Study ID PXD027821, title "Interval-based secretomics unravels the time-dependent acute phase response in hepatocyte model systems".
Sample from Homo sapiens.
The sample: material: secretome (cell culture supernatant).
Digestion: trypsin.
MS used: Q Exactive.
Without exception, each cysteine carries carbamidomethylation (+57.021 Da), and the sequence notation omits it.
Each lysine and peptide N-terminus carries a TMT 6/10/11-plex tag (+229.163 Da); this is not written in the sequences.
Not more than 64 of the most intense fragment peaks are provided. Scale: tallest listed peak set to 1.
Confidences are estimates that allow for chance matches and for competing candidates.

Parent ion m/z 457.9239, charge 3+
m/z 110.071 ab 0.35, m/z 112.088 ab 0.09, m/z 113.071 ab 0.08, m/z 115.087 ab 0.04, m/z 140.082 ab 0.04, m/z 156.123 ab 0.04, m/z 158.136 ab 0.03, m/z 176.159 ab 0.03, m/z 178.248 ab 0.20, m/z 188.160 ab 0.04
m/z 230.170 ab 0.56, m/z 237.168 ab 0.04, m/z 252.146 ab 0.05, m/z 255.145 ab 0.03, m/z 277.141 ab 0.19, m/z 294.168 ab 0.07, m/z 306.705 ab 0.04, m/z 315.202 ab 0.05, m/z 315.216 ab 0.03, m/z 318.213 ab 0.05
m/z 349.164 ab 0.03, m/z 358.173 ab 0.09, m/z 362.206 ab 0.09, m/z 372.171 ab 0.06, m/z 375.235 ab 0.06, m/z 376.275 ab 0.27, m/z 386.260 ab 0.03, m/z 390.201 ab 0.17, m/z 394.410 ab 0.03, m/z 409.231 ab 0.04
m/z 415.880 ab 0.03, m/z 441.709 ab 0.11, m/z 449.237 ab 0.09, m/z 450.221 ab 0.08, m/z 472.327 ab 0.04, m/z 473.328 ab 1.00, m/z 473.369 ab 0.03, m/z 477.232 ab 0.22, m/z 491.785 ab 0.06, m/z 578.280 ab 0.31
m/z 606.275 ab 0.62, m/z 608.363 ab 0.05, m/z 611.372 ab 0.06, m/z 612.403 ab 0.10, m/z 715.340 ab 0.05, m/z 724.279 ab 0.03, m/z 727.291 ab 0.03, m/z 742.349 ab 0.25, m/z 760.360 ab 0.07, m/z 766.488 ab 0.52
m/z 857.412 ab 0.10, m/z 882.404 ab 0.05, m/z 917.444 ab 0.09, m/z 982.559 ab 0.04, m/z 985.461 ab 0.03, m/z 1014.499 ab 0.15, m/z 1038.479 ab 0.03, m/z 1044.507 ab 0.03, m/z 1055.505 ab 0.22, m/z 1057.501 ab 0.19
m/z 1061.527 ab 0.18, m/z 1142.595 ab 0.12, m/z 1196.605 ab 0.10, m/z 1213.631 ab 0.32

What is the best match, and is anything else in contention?
CSEHRPK, 0.99

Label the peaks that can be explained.
110.071 imm H, 112.088 imm R-NH3, 230.170 intact tag, 237.168 y2(2+), 294.168 internal-HR, 306.705 y3-NH3(2+), 315.216 y3(2+), 362.206 a1, 372.171 b4(2+), 375.235 y4-NH3(2+), 376.275 y1, 390.201 b1, 441.709 b5-NH3(2+), 449.237 a2, 450.221 b5(2+), 473.328 y2, 477.232 b2, 491.785 y6(2+), 578.280 a3, 606.275 b3, 612.403 y3-NH3, 766.488 y4, 882.404 b5-NH3, 982.559 y6

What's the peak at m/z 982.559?
The signal at m/z 982.559 is annotated y6: the last 6 residues (SEHRPK), charge 1+.

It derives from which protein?
High mobility group protein B2 (HMGB2, P26583), residues 106 to 112.

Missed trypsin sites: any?
Zero missed sites.